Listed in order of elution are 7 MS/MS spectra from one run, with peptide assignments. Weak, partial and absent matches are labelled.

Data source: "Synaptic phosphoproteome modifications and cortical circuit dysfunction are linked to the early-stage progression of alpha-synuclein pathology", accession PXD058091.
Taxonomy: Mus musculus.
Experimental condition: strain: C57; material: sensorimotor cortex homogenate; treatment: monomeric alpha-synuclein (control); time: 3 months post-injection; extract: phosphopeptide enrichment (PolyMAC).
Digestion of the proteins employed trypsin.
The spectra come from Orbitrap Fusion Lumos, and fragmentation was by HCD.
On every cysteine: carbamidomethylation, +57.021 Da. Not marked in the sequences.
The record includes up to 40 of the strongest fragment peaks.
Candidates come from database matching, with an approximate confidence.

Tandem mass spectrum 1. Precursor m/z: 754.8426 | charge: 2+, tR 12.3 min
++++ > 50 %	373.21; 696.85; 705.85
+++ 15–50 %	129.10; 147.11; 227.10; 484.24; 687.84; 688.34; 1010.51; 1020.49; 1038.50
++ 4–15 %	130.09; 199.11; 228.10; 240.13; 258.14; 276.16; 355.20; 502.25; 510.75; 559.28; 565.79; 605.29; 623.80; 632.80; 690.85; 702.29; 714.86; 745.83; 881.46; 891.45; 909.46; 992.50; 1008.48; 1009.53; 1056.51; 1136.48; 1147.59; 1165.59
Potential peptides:
* GSTSS(ph)TRLHEPEK (confidence 50%)
* GSTS(ph)STRLHEPEK (confidence 20%)
* GST(ph)SSTRLHEPEK (confidence 15%)
* GS(ph)TSSTRLHEPEK (confidence 5%)
Positional isomers that this scan does not fully resolve.
What each peak is for the first candidate:
- y1-H2O, 129.10
- y1-NH3, 130.09
- y1, 147.11
- int EP-CO, 199.11
- int EP, 227.10
- b3-H2O, 228.10
- y2-H2O, 258.14
- y2, 276.16
- y3-H2O, 355.20
- y3, 373.21
- y4-H2O, 484.24
- y4, 502.25
- b12-H3PO4^2+, 632.80
- precursor-H3PO4^2+, 705.85
- precursor-H2O^2+, 745.83
- b9-H3PO4, 909.46
- b10-H3PO4, 1038.50
- b10, 1136.48
- y10-H3PO4, 1165.59

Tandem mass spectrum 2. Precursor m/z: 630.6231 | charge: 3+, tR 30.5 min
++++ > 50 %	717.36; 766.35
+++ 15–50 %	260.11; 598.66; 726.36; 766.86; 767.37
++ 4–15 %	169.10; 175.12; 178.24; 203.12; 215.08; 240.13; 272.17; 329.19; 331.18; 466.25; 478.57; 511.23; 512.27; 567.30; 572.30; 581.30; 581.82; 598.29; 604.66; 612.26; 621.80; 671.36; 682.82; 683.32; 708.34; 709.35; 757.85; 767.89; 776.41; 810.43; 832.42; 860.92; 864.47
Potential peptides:
* AGMVPSRS(ph)CPSITHGPR (confidence 50%)
* AGMVPS(ph)RSCPSITHGPR (confidence 45%)
* AGMVPSRSCPS(ph)ITHGPR (confidence 5%)
Positional isomers that this scan does not fully resolve.
What each peak is for the first candidate:
- y1, 175.12
- b3, 260.11
- y2, 272.17
- y3, 329.19
- y4, 466.25
- y5, 567.30
- y13-H3PO4^2+, 717.36
- y13^2+, 766.35
- y15-H3PO4^2+, 832.42
- y16-H3PO4^2+, 860.92
- y8, 864.47

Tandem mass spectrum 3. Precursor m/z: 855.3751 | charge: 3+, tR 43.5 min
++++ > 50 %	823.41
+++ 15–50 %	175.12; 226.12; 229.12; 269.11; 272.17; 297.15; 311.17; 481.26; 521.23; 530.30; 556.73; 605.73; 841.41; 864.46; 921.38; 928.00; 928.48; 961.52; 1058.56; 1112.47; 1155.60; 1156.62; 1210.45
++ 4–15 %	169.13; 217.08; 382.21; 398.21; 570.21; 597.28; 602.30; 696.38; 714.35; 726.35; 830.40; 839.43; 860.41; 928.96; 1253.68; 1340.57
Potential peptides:
* (ac)-MNS(ph)GT(ph)PPPSPSGPPPPPAPQPQAR (confidence 35%)
* (ac)-MNSGT(ph)PPPS(ph)PSGPPPPPAPQPQAR (confidence 30%)
* (ac)-MNSGTPPPS(ph)PS(ph)GPPPPPAPQPQAR (confidence 10%)
* (ac)-MNS(ph)GTPPPS(ph)PSGPPPPPAPQPQAR (confidence 10%)
Positional isomers that this scan does not fully resolve.
What each peak is for the first candidate:
- y1, 175.12
- int APQ, 297.15
- y9^2+, 481.26
- y6, 696.38
- y17^2+, 839.43
- y8, 864.46
- y9, 961.52
- y10, 1058.56
- y11, 1155.60

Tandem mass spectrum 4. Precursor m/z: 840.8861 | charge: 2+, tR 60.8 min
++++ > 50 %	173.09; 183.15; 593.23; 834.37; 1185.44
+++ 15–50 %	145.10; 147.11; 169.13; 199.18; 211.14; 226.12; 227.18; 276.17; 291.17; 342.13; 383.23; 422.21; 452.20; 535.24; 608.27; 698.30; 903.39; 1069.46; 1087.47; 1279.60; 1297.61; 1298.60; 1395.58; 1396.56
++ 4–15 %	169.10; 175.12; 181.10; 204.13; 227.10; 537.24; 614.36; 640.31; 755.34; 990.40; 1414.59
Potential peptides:
* TAIPLPSS(ph)PEADMSGK (confidence 95%)
What each peak is:
- a2, 145.10
- y1, 147.11
- b2, 173.09
- int IP-CO, 183.15
- y2, 204.13
- int IP, 211.14
- int PE, 227.10
- y3, 291.17
- b4, 383.23
- y4, 422.21
- y9-H3PO4^2+, 452.20
- y5, 537.24
- y11^2+, 593.23
- y6, 608.27
- y13^2+, 698.30
- y8, 834.37
- y9-H3PO4, 903.39
- y10-H3PO4, 990.40
- y11-H3PO4, 1087.47
- y11, 1185.44
- y13-H3PO4, 1297.61
- y13, 1395.58

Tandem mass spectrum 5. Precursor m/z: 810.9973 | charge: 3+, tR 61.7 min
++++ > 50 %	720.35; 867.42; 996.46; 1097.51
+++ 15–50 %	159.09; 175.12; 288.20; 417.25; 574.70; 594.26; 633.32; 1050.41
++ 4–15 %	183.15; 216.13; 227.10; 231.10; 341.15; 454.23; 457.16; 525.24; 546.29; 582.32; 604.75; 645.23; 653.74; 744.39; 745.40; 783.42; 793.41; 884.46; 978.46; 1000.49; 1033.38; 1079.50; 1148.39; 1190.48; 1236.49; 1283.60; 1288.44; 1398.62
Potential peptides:
* SDKGHS(ph)PEDDWTEFSSEEIR (confidence 95%)
What each peak is:
- immonium W, 159.09
- y1, 175.12
- int PE, 227.10
- int TE, 231.10
- y2, 288.20
- y3, 417.25
- int PEDD, 457.16
- b5, 525.24
- y4, 546.29
- b10^2+, 574.70
- b6-H3PO4, 594.26
- y5, 633.32
- y6, 720.35
- y7, 867.42
- y8-H2O, 978.46
- y8, 996.46
- b10-H3PO4, 1050.41
- y9-H2O, 1079.50
- y9, 1097.51
- b10, 1148.39
- b11-H3PO4, 1236.49
- y10, 1283.60
- y11, 1398.62

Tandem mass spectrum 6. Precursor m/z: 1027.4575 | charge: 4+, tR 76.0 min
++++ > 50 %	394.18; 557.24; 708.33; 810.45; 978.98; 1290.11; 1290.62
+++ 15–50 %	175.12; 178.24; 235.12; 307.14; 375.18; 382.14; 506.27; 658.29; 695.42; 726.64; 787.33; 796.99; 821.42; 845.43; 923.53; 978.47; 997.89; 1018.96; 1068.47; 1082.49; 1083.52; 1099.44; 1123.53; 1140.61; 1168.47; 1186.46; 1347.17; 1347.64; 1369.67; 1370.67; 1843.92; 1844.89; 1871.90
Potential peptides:
* IRQPSIDLTDDDQTSSVPHSAISDIMSS(ph)DQETYSCK (confidence 80%)
* IRQPSIDLTDDDQTSSVPHSAISDIMS(ph)SDQETYSCK (confidence 10%)
Positional isomers that this scan does not fully resolve.
What each peak is for the first candidate:
- int PH, 235.12
- y2, 307.14
- y3, 394.18
- int PHSAI, 506.27
- y4, 557.24
- y5, 658.29
- b6, 695.42
- y6, 787.33
- b7, 810.45
- b8, 923.53
- y9-H3PO4, 1099.44
- b21-H2O^2+, 1123.53
- y10-H3PO4, 1186.46
- b24^2+, 1290.11
- b24^2+ iso1, 1290.62
- b12, 1369.67
- b12 iso1, 1370.67
- a17, 1843.92
- b17, 1871.90

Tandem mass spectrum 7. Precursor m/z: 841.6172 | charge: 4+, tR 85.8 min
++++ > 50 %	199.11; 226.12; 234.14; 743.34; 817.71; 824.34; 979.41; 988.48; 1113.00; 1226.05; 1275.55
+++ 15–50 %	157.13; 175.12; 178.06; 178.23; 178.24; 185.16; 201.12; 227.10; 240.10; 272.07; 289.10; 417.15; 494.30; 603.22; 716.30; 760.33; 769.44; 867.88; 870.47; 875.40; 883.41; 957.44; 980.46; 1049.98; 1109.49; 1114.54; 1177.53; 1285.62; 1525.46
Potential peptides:
* CQQEGLVPEGS(ph)ADEERDHWQQFYFLSK (confidence 90%)
What each peak is:
- y2, 234.14
- b2-NH3, 272.07
- b2, 289.10
- b3, 417.15
- y4, 494.30
- b5, 603.22
- b6, 716.30
- y16^2+, 1049.98
- y18-H3PO4^2+, 1113.00
- y19-H3PO4^2+, 1177.53
- y20-H3PO4^2+, 1226.05